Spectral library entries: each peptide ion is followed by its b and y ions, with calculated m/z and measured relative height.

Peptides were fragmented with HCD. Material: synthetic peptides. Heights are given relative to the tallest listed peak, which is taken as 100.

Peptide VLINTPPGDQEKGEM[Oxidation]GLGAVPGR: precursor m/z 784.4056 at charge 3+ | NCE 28
{175.119, 3} [y1+]
{213.160, 33} [b2+]
{326.244, 7} [b3+]
{329.193, 19} [y3+]
{428.262, 7} [y4+]
{440.287, 5} [b4+]
{499.299, 1} [y5+]
{541.334, 12} [b5+]
{556.320, 6} [y6+]
{594.314, 3} [y12++]
{722.864, 3} [y14++]
{726.426, 4} [y8+]
{857.415, 20} [y17++]
{873.461, 3} [y9+]
{905.941, 100} [y18++]
{956.465, 15} [y19++]
{1002.504, 2} [y10+]
{1013.487, 16} [y20++]
{1059.525, 3} [y11+]
{1070.029, 11} [y21++]

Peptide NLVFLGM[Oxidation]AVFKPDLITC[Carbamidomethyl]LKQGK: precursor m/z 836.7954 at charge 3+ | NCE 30
{147.113, 6} [y1+]
{204.134, 3} [y2+]
{228.134, 100} [b2+]
{327.203, 92} [b3+]
{332.193, 14} [y3+]
{460.288, 10} [y4+]
{474.271, 14} [y8++]
{474.271, 14} [b4+]
{573.372, 4} [y5+]
{587.355, 6} [b5+]
{636.853, 11} [y11++]
{700.900, 10} [y12++]
{733.403, 8} [y6+]
{774.434, 7} [y13++]
{791.412, 4} [b7+]
{823.969, 6} [y14++]
{834.450, 15} [y7+]
{859.487, 12} [y15++]
{933.005, 9} [y16++]
{947.534, 5} [y8+]
{961.516, 51} [y17++]
{961.518, 51} [b9+]
{1018.058, 32} [y18++]
{1060.618, 21} [y9+]
{1091.592, 62} [y19++]
{1141.126, 39} [y20++]
{1272.698, 37} [y11+]
{1400.793, 7} [y12+]
{1547.861, 8} [y13+]

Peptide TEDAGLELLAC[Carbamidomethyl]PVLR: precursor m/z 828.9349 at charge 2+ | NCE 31
{175.119, 21} [y1+]
{231.098, 25} [b2+]
{288.203, 13} [y2+]
{346.124, 41} [b3+]
{387.271, 2} [y3+]
{417.162, 5} [b4+]
{474.183, 8} [b5+]
{484.324, 100} [y4+]
{587.267, 7} [b6+]
{644.355, 40} [y5+]
{715.392, 68} [y6+]
{828.476, 56} [y7+]
{941.560, 58} [y8+]
{1013.515, 3} [b10+]
{1070.603, 80} [y9+]
{1183.687, 23} [y10+]
{1240.708, 48} [y11+]
{1311.745, 18} [y12+]
{1426.772, 22} [y13+]

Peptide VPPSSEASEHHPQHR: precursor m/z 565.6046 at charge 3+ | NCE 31
{175.119, 5} [y1+]
{197.128, 12} [b2+]
{337.678, 2} [y5++]
{406.207, 3} [y6++]
{537.289, 20} [y4+]
{657.800, 3} [y11++]
{674.348, 5} [y5+]
{701.316, 11} [y12++]
{749.843, 100} [y13++]
{798.369, 10} [y14++]

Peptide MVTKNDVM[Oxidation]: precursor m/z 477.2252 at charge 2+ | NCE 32
{166.053, 100} [y1+]
{231.116, 26} [b2+]
{265.122, 15} [y2+]
{332.164, 4} [b3+]
{380.149, 3} [y3+]
{494.192, 10} [y4+]
{622.286, 14} [y5+]
{689.329, 20} [b6+]
{723.334, 82} [y6+]
{788.397, 7} [b7+]
{822.403, 21} [y7+]